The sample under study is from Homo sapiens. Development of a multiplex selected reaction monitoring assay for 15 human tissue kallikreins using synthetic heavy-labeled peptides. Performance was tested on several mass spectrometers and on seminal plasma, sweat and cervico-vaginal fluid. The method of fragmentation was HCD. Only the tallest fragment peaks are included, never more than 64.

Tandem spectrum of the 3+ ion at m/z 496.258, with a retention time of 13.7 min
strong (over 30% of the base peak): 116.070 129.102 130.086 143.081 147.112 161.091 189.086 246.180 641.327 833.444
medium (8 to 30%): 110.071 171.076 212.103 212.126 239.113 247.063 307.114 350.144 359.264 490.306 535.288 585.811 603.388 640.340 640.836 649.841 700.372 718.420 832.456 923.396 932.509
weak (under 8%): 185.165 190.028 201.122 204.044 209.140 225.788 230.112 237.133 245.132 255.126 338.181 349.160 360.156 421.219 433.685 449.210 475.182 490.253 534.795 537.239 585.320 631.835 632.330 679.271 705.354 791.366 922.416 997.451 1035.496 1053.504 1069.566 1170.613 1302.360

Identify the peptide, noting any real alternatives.
STQTHVN(deam)DLMLVK
How sure: 0.99

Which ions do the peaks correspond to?
147.11 [y1+ +K]; 246.18 [y2+ +V]; 359.26 [y3+ +L]; 490.31 [y4+ +M]; 603.39 [y5+ +L]; 718.42 [y6+ +D]; 833.44 [y7+ +N(deam)]; 932.51 [y8+ +V]; 1069.57 [y9+ +H]; 535.29 [y9++]; 1170.61 [y10+ +T]; 585.81 [y10++]; 649.84 [y11++ +Q]; 189.09 [b2+ +ST]; 997.45 [b9+]; 129.10 [y1-H2O+]; 130.09 [y1-NH3+]; 640.84 [y11-H2O++]; 641.33 [y11-NH3++]; 171.08 [b2-H2O+]; 537.24 [b5-H2O+]; 433.69 [b8-H2O++]; 161.09 [a2+]; 490.25 [parent-H2O+++]; 209.14 [int(HV-CO)]; 212.10 [int(TQ-H2O)]; 230.11 [int(TQ)]; 237.13 [int(HV)]; 239.11 [int(TH)]; 245.13 [int(LM)]; 338.18 [int(THV)]; 360.16 [int(DLM)]; 475.18 [int(N(deam)DLM)]; 110.07 [imm(H)]

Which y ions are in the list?
y1, y2, y3, y4, y5, y6, y7, y8, y9, y10 and y11.

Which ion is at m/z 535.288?
Ion: y9++. m/z: 535.288. Corresponds to the last 9 residues (HVNDLMLVK), charge 2+.

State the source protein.
Kallikrein-7 (KLK7, P49862), residues 105 to 117.